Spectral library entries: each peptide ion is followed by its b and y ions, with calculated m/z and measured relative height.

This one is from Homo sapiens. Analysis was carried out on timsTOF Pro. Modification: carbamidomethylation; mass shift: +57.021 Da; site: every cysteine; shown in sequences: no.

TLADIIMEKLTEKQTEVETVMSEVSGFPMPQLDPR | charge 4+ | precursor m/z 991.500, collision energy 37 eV
272.1717 (25) (y2)
363.2007 (20) (y6++)
387.1987 (10) (y3)
401.2031 (25) (b4)
477.2473 (33) (y8++)
550.7815 (26) (y9++)
579.2922 (24) (y10++)
615.3441 (37) (b11++)
622.8082 (17) (y11++)
628.3413 (34) (y5)
725.3940 (30) (y6)
743.9129 (22) (b13++)
758.4117 (20) (b7)
807.9422 (24) (b14++)
856.4346 (6) (y7)
953.4873 (100) (y8)
972.5215 (19) (b17++)
1015.5493 (22) (b9)
1037.0428 (23) (b18++)
1060.0135 (2) (y19++)
1087.5667 (25) (b19++)
1100.5558 (13) (y9)
1137.1008 (28) (b20++)
1157.5771 (17) (y10)
1244.6093 (21) (y11)
1246.1371 (26) (b22++)
1310.6584 (16) (b23++)
1343.6776 (17) (y12)
1360.1926 (14) (b24++)
1403.7086 (25) (b25++)
1432.2194 (24) (b26++)
1505.7535 (21) (b27++)
1619.8002 (18) (b29++)

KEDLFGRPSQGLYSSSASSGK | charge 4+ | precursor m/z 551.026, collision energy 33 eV
258.1448 (63) (b2)
291.1663 (46) (y3)
536.2675 (39) (y6)
608.3094 (100) (b11++)
623.2995 (49) (y7)
710.3315 (81) (y8)

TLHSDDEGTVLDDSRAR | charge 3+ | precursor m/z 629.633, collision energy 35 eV
302.6617 (100) (y5++)
352.1979 (48) (b3)
416.7172 (56) (y7++)
439.2299 (62) (b4)
489.2892 (47) (y4)
516.7753 (58) (y9++)
604.3162 (64) (y5)
609.8073 (88) (y11++)
667.3207 (48) (y12++)
669.2839 (51) (b6)
719.3431 (35) (y6)
724.8342 (32) (y13++)
768.3502 (66) (y14++)
832.4272 (31) (y7)
836.8797 (94) (y15++)
931.4955 (20) (y8)

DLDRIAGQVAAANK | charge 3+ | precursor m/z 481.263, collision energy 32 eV
261.1557 (74) (y2)
332.1928 (27) (y3)
342.6874 (75) (b6++)
403.2299 (64) (y4)
435.2274 (47) (b8++)
474.2671 (51) (y5)
500.2463 (29) (b4)
573.3355 (63) (y6)
613.3304 (53) (b5)
684.3675 (18) (b6)
741.3890 (36) (b7)
758.4155 (100) (y8)
869.4476 (36) (b8)

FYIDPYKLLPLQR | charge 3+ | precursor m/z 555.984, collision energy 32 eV
257.1608 (89) (y4++)
311.1390 (42) (b2)
434.2924 (18) (y7++)
513.3143 (94) (y4)
539.2500 (32) (b4)
564.3504 (36) (y9++)
621.8639 (65) (y10++)
626.3984 (100) (y5)
636.3028 (16) (b5)
678.4059 (50) (y11++)
739.4825 (88) (y6)
759.9376 (67) (y12++)
799.3661 (43) (b6)
867.5775 (35) (y7)
1030.6407 (22) (y8)
1127.6935 (28) (y9)

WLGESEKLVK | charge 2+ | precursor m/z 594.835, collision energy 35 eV
486.2347 (96) (b4)
487.3603 (100) (y4)
616.4028 (45) (y5)
703.4349 (59) (y6)
832.4775 (78) (y7)
889.4989 (77) (y8)
1002.5830 (77) (y9)

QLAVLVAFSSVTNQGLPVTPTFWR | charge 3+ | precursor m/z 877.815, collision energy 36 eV
242.1499 (45) (b2)
404.2110 (55) (y6++)
412.2554 (44) (b4)
502.2716 (56) (y8++)
525.3395 (48) (b5)
624.4079 (28) (b6)
706.3671 (100) (y5)
758.8990 (38) (y13++)
807.4148 (26) (y6)
842.5134 (33) (b8)
906.4832 (24) (y7)
929.5455 (28) (b9)
1003.5359 (61) (y8)
1004.5180 (68) (y18++)
1115.6459 (52) (b11)
1116.6200 (19) (y9)
1173.6415 (40) (y10)
1216.6936 (26) (b12)

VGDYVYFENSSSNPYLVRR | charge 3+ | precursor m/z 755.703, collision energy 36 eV
272.1241 (17) (b3)
435.1874 (28) (b4)
543.3726 (29) (y4)
589.8174 (40) (y10++)
697.3192 (23) (b6)
711.3602 (48) (y12++)
784.8944 (28) (y13++)
803.4886 (27) (y6)
844.3876 (53) (b7)
866.4261 (100) (y14++)
915.9603 (29) (y15++)
997.4919 (27) (y16++)
1004.5636 (27) (y8)
1055.0055 (25) (y17++)
1083.5161 (24) (y18++)
1087.4731 (21) (b9)

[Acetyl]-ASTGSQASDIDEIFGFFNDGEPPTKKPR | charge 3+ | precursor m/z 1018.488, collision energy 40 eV
302.1347 (42) (b3)
359.1561 (51) (b4)
412.2611 (44) (y7++)
446.1881 (100) (b5)
476.7823 (74) (y8++)
574.2467 (57) (b6)
645.2839 (44) (b7)
732.3159 (76) (b8)
795.4072 (30) (y14++)
847.3428 (46) (b9)
868.9414 (62) (y15++)
960.4269 (28) (b10)
1009.5789 (24) (y9)
1104.0602 (63) (y19++)
1124.6058 (51) (y10)
1161.5737 (37) (y20++)
1205.0897 (41) (y21++)
1240.6083 (43) (y22++)
1304.6376 (61) (y23++)
1348.1536 (47) (y24++)
1376.6643 (100) (y25++)
1427.1881 (29) (y26++)
1532.7856 (5) (y13)

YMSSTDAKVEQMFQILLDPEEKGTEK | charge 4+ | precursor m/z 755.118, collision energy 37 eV
382.1431 (100) (b3)
434.2245 (54) (y4)
459.2324 (93) (y8++)
516.7458 (77) (y9++)
573.2878 (57) (y10++)
686.2996 (72) (b12++)
691.3621 (42) (y6)
750.4012 (25) (y13++)
823.9354 (32) (y14++)
884.3818 (16) (b8)
917.4575 (41) (y8)
953.4850 (52) (y16++)
1032.4844 (34) (y9)
1145.5685 (66) (y10)
1167.1064 (7) (y20++)
1224.6200 (40) (y21++)
1258.6525 (68) (y11)
1275.1438 (57) (y22++)
1292.6191 (48) (b22++)
1371.5919 (24) (b12)
1371.7366 (42) (y12)

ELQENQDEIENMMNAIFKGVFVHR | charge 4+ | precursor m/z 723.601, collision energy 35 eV
421.7534 (80) (y7++)
500.2351 (65) (b4)
558.3147 (49) (y4)
644.3697 (90) (y11++)
657.3831 (54) (y5)
709.8899 (96) (y12++)
714.4045 (63) (y6)
742.3366 (57) (b6)
775.4102 (100) (y13++)
832.4316 (78) (y14++)
842.4995 (98) (y7)
857.3635 (74) (b7)
896.9529 (45) (y15++)
953.4949 (72) (y16++)
986.4061 (44) (b8)
989.5679 (24) (y8)
1018.0162 (61) (y17++)
1102.6520 (50) (y9)
1173.6891 (33) (y10)
1261.1018 (7) (y21++)
1287.7321 (45) (y11)
1359.1385 (7) (b23++)